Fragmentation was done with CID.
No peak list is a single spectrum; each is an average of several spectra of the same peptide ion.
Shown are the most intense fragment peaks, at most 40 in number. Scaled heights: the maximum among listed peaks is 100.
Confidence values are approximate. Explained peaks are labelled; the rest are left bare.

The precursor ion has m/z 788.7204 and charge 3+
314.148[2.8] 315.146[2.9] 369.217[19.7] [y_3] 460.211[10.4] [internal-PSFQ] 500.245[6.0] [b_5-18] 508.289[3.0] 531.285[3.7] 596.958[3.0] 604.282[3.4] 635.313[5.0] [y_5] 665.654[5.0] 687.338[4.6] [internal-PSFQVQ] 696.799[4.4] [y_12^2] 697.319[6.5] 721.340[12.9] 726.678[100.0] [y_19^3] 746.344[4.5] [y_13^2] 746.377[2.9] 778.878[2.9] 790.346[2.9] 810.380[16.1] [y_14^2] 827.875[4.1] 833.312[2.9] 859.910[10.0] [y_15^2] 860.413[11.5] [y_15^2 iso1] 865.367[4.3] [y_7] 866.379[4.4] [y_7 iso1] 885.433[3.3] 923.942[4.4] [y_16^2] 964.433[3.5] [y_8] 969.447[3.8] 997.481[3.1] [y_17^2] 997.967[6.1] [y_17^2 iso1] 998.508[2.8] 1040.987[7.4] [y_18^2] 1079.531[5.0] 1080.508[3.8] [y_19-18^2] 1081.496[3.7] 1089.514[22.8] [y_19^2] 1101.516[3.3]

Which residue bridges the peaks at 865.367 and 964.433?
Here the gap is 99.066, a match for valine (V) with its residue mass of 99.068.

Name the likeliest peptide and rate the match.
SVPSFQVQVADELVDDEHPPR
Certainty: high